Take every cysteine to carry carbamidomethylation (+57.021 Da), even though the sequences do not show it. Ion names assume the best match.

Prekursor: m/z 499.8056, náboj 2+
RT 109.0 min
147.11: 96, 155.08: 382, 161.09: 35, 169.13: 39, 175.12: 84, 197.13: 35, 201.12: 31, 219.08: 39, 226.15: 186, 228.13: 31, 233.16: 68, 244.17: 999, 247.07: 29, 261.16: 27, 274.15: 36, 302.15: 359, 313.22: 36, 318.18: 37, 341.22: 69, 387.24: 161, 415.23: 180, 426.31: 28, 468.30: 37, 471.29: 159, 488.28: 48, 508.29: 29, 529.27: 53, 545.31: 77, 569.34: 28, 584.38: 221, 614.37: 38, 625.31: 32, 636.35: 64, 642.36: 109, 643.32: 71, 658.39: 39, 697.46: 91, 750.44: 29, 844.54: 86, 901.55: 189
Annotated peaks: y1+ 147.11, y2+ 244.17, y5+ 471.29, y6+ 584.38, y7+ 697.46, y8+ 844.54, y9+ 901.55, b2+ 155.08, b3+ 302.15, b4+ 415.23, b7+ 642.36, y2-H2O+ 226.15, a3+ 274.15, a4+ 387.24, a7+ 614.37, internal-IGG 228.13, internal-FL-CO 233.16, internal-FL 261.16, internal-GFL 318.18, internal-LIGG 341.22
Suggested sequence: PGFLIGGIPK
Match probability: 90%
Could also be: none close
Modifications: none
Monoisotopic mass: 997.5961 Da
Error: +0.6 ppm
Matched intensity: 80%
Backbone bonds with an ion: 8 of 9

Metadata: Experimental condition: organism: Bdellovibrio bacteriovorus; material: cells; extract: whole cell extract; method: Q Exactive, HCD, 120 min gradient. Protein digestion was performed with trypsin. The data were collected using HCD fragmentation.